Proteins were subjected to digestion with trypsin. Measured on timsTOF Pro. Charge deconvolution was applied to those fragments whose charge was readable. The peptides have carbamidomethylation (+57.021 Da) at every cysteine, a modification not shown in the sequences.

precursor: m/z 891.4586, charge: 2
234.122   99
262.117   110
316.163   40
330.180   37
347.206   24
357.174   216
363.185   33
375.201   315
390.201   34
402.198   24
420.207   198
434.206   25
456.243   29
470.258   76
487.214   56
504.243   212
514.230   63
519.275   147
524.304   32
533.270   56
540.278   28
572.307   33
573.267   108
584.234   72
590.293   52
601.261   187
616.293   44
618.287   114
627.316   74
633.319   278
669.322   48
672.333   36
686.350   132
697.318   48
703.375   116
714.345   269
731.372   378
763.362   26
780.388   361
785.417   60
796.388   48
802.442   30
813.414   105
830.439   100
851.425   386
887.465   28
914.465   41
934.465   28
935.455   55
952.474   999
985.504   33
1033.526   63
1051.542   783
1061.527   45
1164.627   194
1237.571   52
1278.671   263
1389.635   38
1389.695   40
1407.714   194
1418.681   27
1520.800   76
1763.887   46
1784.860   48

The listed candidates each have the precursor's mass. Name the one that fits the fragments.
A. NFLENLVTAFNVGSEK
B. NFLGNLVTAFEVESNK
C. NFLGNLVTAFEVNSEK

Select A (NFLENLVTAFNVGSEK). Matched b and y ions by option: 18 for A, 4 for B and 5 for C.

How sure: very strong, 99%
Ion assignments:
y3	363.185
y4	420.207
y5	519.275
y6	633.319
y7	780.388
y8	851.425
y9	952.474
y10	1051.542
y11	1164.627
y12	1278.671
y13	1407.714
y14	1520.800
b2	262.117
b3	375.201
b4	504.243
b5	618.287
b6	731.372
b7	830.439
y4-H2O	402.198
y6-NH3	616.293
y7-NH3	763.362
y9-H2O	934.465
y9-NH3	935.455
y10-H2O	1033.526
y13-H2O	1389.695
b4-NH3	487.214
b5-NH3	601.261
b6-NH3	714.345
b7-NH3	813.414
b8-NH3	914.465
b9-NH3	985.504
a2	234.122
a3	347.206
a5	590.293
a6	703.375
a7	802.442
LEN internal	357.174
FLE internal	390.201
TAFN internal	434.206
ENLV internal	456.243
LENL internal	470.258